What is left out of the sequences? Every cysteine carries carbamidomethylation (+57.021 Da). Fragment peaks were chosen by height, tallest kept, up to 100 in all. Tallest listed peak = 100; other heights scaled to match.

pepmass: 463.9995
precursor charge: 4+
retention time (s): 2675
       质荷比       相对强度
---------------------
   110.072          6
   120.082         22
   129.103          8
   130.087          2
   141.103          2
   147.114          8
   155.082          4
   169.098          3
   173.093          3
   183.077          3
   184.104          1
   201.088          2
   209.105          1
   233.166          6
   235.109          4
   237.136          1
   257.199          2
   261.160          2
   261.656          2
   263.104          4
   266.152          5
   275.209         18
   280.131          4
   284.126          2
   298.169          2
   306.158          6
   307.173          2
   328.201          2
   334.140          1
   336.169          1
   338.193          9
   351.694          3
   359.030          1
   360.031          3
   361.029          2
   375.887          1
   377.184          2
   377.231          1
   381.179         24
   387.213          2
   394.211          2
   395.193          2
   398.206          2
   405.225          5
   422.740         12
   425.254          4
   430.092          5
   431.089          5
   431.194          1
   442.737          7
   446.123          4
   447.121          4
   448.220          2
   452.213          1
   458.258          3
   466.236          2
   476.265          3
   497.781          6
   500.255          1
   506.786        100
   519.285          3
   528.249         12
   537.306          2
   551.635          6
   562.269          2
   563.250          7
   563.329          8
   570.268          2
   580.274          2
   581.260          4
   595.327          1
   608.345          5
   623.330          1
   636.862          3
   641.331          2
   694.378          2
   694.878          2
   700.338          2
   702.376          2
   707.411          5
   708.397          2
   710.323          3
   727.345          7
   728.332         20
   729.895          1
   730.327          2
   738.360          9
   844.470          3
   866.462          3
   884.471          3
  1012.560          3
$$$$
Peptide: Q[Deamidated]APPADFIPAHVAFDKK (high)
Modifications: deamidation on Q1
Molecular formula: C87H129N21O24
Calculated mass: 1851.9519 Da
Mass error: +9.1 ppm
Bond coverage: 14 of 16
Source protein: EF-hand domain-containing protein 1 (EFHC1, Q5JVL4)
Residues: 79-95
Species: Homo sapiens
Matched peaks: 506.786 y9(2+), 381.179 PPAD internal, 120.082 F immonium, 728.332 b7, 275.209 y2, 422.740 y7(2+), 528.249 PPADF internal, 338.193 y9(3+), 563.329 y10(2+), 129.103 y1-18, 147.114 y1, 563.250 b6-18, 551.635 y15(3+), 233.166 FI-28 internal, 306.158 PAH internal, 497.781 y9-18(2+), 110.072 H immonium, 707.411 y6, 266.152 APP internal, 608.345 y5, 405.225 PAHV internal, 280.131 b3-18, 263.104 DF internal, 235.109 DF-28 internal, 581.260 b6, 183.077 b2-18, 169.098 AP internal, 636.862 y11(2+), 844.470 y7, 519.285 y14(3+), 458.258 y8(2+), 173.093 a2, 476.265 PAHVA internal, 710.323 b7-18, 1012.560 y9, 130.087 y1-17, 537.306 y4, 700.338 a7, 641.331 PPADFI internal, 377.184 b4-18, 261.160 FI internal, 448.220 b5-18, 141.103 AP-28 internal, 284.126 PAD internal, 395.193 b4, 694.878 y12(2+) M+1, 257.199 y2-18, 694.378 y12(2+), 466.236 b5, 201.088 b2, 375.887 y10(3+), 237.136 HV internal, 623.330 PAHVAF internal, 209.105 AH internal, 334.140 ADF internal, 729.895 y13(2+), 431.194 PADF internal

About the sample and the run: Taxon: Homo sapiens. Proteolysis was carried out with trypsin. Which fragmentation method? HCD.